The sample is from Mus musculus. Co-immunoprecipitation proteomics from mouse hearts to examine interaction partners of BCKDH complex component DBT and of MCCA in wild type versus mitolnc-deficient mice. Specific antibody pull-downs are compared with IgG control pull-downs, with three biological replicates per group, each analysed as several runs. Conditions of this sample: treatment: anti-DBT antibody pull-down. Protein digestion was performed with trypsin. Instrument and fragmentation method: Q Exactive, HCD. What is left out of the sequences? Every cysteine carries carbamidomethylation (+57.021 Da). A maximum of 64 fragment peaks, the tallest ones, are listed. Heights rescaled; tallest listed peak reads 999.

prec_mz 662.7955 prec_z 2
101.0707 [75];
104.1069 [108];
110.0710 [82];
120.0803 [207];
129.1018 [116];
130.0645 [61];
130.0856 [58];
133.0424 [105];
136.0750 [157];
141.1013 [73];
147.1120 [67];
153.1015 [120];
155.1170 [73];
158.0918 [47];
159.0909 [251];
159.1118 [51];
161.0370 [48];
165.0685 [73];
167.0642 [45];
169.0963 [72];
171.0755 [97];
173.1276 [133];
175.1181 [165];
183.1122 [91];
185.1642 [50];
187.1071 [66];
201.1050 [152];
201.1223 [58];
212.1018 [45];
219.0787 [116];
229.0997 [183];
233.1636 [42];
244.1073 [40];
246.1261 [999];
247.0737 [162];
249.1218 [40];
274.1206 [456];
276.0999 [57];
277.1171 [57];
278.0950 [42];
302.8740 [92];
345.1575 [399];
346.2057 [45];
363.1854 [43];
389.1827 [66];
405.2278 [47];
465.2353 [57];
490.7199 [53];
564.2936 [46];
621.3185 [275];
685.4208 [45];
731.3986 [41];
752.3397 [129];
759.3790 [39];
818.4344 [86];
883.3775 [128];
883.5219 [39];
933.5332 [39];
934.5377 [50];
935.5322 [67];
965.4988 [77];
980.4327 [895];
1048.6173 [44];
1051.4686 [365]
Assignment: CLAPMMSEVMR (almost certain)
Modified residues: only the fixed ones
Formula: C53H93N15O16S4
Calculated mass: 1323.5808 Da
Intensity explained: 54%
Backbone bonds with an ion: 6 of 10
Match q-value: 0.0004
Precursor neutral mass: 1323.576 Da
Identified fragments:
175.12  y(1)
405.23  y(3)
752.34  y(6)
883.38  y(7)
980.43  y(8)
490.72  y(8)(2+)
1051.47  y(9)
274.12  b(2)
345.16  b(3)
158.09  y(1)-17
133.04  a(1)
246.13  a(2)
141.10  AP-28 internal
169.10  AP internal
201.11  PM-28 internal
219.08  MS internal
229.10  PM internal